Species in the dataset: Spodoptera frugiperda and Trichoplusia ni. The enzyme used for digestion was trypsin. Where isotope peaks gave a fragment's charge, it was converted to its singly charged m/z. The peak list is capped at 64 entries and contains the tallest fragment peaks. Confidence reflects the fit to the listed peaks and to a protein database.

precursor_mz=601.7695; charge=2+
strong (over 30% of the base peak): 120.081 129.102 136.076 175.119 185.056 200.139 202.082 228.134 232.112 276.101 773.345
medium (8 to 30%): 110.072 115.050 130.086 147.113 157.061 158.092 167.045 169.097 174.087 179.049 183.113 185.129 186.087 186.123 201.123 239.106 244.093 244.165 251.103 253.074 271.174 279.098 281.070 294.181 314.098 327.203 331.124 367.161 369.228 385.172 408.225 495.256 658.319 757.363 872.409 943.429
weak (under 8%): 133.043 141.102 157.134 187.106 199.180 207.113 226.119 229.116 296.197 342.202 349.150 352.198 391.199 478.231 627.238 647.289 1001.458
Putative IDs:
1) SNEVDYSNFK (confident, 99%)
Elemental formula: C52H75N13O20 | Bonds covered: 8 of 9 | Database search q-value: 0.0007 | Measured neutral mass: 1201.524 Da | Order taken from the database: S1-N2
Annotated peaks: 120.08 immonium F, 129.10 y(1)-H2O, 130.09 y(1)-NH3, 136.08 immonium Y, 147.11 y(1), 174.09 a(2), 185.06 b(2)-NH3, 202.08 b(2), 294.18 y(2), 314.10 b(3)-NH3, 331.12 b(3), 349.15 int SNF, 391.20 y(3)-NH3, 408.23 y(3), 478.23 y(4)-NH3, 495.26 y(4), 658.32 y(5), 773.35 y(6), 872.41 y(7), 1001.46 y(8)